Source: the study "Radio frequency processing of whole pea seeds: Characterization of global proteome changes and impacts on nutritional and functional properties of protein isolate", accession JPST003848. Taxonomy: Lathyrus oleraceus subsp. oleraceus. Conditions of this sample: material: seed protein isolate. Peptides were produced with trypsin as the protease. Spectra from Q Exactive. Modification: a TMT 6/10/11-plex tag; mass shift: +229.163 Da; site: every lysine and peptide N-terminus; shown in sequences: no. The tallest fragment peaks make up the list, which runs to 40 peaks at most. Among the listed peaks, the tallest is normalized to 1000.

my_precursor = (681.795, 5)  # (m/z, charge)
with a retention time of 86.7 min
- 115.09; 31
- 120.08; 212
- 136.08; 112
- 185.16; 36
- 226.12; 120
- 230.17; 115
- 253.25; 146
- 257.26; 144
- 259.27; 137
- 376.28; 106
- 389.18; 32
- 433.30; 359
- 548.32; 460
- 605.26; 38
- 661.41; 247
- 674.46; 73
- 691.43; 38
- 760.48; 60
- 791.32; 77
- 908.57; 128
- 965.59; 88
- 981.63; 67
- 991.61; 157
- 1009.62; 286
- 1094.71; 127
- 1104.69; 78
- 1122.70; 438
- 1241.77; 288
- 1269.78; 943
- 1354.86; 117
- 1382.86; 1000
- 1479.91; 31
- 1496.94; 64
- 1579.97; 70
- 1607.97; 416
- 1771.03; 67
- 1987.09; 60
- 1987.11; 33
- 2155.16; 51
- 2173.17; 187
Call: SKPHTLFLPQYTDADFILVVLS[+27.9949]GK [uncertain, 45%] / SKPHTIFLPQYTDADFILVVLS[+27.9949]GK [uncertain, 45%]
Precursor neutral mass: 3403.939 Da
Peak assignments, assuming the first: 1382.86 = b8 | 1269.78 = b7 | 548.32 = y3 | 1122.70 = b6 | 1607.97 = b10 | 433.30 = y2 | 1241.77 = a7 | 1009.62 = b5 | 661.41 = y4 | 120.08 = imm F | 2173.17 = b15 | 991.61 = b5-H2O | 908.57 = b4 | 1094.71 = a6 | 226.12 = internal-PQ | 1354.86 = a8 | 230.17 = whole tag | 136.08 = imm Y | 376.28 = y1 | 1104.69 = b6-H2O | 674.46 = b2 | 1579.97 = a10 | 981.63 = a5 | 1771.03 = b11 | 760.48 = y5 | 2155.16 = b15-H2O | 605.26 = internal-PQYTD | 1987.11 = b13 | 389.18 = internal-PQY | 1479.91 = b9